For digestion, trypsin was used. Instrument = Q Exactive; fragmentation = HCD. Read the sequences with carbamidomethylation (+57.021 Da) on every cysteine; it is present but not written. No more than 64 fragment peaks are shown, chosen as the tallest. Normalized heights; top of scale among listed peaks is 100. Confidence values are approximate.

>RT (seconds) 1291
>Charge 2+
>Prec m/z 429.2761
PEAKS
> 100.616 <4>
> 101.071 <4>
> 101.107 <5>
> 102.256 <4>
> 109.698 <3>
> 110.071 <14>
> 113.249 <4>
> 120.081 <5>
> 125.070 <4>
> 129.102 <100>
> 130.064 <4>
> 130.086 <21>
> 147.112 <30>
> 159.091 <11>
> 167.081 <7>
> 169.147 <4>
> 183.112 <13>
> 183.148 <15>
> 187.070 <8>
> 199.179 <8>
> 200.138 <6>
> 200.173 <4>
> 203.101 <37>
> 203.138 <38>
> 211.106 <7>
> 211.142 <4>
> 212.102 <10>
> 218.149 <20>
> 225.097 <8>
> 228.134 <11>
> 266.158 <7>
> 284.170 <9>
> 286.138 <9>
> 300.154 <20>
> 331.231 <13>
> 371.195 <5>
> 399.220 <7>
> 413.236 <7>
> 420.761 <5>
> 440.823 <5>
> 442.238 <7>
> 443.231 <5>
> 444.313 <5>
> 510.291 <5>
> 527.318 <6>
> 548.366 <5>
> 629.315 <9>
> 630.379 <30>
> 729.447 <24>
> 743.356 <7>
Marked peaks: y1 +K 147.112 | y2 +A 218.149 | y3 +I 331.231 | y4 +L 444.313 | y6 +GE 630.379 | y7 +V 729.447 | b5 527.318 | y1-H2O 129.102 | y1-NH3 130.086 | y2-H2O 200.138 | b2-NH3 211.142 | b5-NH3 510.291 | a1 101.107 | a2 200.173 | precursor-NH3++ 420.761 | int. VGE 286.138 | int. GEL 300.154 | int. VGEL 399.220 | int. GELI 413.236
Sequences that fit:
1) KVGELIAK [99%]
Modified residues: none; Formula: C39H72N10O11; Mass error: -0.6 ppm; Cleavages seen: 6 of 7; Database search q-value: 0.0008; Precursor neutral mass: 856.538 Da